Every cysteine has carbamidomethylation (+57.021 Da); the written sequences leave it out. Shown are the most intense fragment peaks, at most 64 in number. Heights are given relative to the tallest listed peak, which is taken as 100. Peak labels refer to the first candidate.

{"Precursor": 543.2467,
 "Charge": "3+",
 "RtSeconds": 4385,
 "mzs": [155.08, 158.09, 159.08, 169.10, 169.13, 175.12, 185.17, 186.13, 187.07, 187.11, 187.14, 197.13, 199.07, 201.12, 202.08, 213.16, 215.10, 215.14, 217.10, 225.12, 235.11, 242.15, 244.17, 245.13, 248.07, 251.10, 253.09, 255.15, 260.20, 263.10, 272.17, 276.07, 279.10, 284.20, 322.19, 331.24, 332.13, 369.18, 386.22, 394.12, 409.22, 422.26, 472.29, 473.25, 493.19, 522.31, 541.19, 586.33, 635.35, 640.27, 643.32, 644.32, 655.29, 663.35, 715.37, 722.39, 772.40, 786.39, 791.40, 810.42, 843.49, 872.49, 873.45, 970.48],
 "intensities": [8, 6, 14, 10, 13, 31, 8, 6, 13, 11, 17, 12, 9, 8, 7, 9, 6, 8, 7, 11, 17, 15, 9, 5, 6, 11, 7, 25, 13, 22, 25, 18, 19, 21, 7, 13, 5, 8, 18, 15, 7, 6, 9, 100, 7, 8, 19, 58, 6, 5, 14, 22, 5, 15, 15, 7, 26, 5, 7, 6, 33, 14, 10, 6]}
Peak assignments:
158.09  y1-NH3
159.08  internal TG
175.12  y1
187.07  internal GE
187.11  internal DV-CO
201.12  internal IS
202.08  internal SN
215.10  internal DV
235.11  a2
251.10  internal DY-CO
255.15  y2-NH3
263.10  b2
272.17  y2
279.10  internal DY
369.18  y3-NH3
386.22  y3
394.12  internal DYD
473.25  y4
493.19  internal DYDV
541.19  b4
586.33  y5
715.37  y6
772.40  y7
873.45  y8
Peptide call: FDYDVDTGEISNPR 0.99
Mods: none | Chemical formula: C70H102N18O27 | Calculated monoisotopic mass: 1626.7162 Da | Precursor error: +1.3 ppm | Matched intensity: 55% | From protein: Regucalcin (101745878, A0A8R2APY2) | Residues: 186-199 | Species: Bombyx mori | Precursor neutral mass: 1626.718 Da | Residues the ladder does not order: F1-D2, Y3-D4, V5-D6

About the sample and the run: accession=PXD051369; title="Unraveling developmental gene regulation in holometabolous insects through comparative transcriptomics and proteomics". Species sampled: Bombyx mori. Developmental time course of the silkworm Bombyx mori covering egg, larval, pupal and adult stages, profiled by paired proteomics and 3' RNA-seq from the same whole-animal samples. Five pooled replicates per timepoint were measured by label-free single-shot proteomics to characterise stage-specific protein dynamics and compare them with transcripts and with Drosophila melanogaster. Recorded for this sample: material: whole animal; time: egg, freshly laid (white); stage: egg. Peptides were produced with trypsin as the protease. Fragment spectra were generated by HCD and measured on Orbitrap Exploris 480.